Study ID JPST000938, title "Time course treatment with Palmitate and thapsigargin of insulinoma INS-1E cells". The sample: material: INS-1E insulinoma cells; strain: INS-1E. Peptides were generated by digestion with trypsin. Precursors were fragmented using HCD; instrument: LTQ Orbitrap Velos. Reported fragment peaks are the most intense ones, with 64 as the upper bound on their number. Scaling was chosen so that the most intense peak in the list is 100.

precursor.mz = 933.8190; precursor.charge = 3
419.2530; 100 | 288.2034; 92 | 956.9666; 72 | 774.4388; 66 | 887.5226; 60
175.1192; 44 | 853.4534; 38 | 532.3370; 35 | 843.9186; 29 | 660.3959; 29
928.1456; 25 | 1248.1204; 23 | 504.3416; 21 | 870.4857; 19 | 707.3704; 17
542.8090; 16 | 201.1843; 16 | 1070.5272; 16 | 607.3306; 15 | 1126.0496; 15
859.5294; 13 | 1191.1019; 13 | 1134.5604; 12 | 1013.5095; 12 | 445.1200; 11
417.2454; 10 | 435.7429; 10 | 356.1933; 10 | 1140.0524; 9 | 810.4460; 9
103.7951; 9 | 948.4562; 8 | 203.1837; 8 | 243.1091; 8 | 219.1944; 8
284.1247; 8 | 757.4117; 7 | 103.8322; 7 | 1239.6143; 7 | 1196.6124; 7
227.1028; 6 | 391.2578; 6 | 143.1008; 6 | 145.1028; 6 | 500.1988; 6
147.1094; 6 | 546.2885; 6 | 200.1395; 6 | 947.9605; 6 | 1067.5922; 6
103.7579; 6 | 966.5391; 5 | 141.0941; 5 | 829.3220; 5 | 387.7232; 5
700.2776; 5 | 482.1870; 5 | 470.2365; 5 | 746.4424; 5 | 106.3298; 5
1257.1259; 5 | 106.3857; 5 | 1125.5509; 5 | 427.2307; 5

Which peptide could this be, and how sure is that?
(itraq8)-NIQNIPEGSEAEETIPAREEIR
Probability: 0.99
Other candidates: -

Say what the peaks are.
175.1192 (y1) | 227.1028 (internal PE) | 243.1091 (internal QN) | 284.1247 (internal PEG) | 288.2034 (y2) | 356.1933 (internal IQN) | 391.2578 (a1) | 417.2454 (y3) | 419.2530 (b1) | 427.2307 (y7-NH3++) | 435.7429 (y7++) | 500.1988 (internal PEGSE) | 504.3416 (a2) | 532.3370 (b2) | 542.8090 (y9++) | 546.2885 (y4) | 607.3306 (y10++) | 660.3959 (b3) | 707.3704 (y12++) | 746.4424 (a4) | 757.4117 (b4-NH3) | 774.4388 (b4) | 843.9186 (y15++) | 853.4534 (y7-NH3) | 859.5294 (a5) | 870.4857 (y7) | 887.5226 (b5) | 928.1456 (precursor-NH3+++) | 947.9605 (y17-H2O++) | 948.4562 (y17-NH3++) | 956.9666 (y17++) | 1013.5095 (y18++) | 1067.5922 (y9-NH3) | 1070.5272 (y19++) | 1125.5509 (y20-H2O++) | 1126.0496 (y20-NH3++) | 1134.5604 (y20++) | 1191.1019 (y21++) | 1248.1204 (b20-NH3++)

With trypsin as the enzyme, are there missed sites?
1 (after R18).

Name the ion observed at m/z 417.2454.
The ion y3 gives the peak at m/z 417.2454; it corresponds to the last 3 residues (EIR), charge 1+.

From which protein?
Nesprin-2 (Syne2, A0A8I5ZNW6, Rattus norvegicus), residues 3541 to 3562.

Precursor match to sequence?
Since the calculated m/z is 933.8190, the error works out to -0.1 ppm.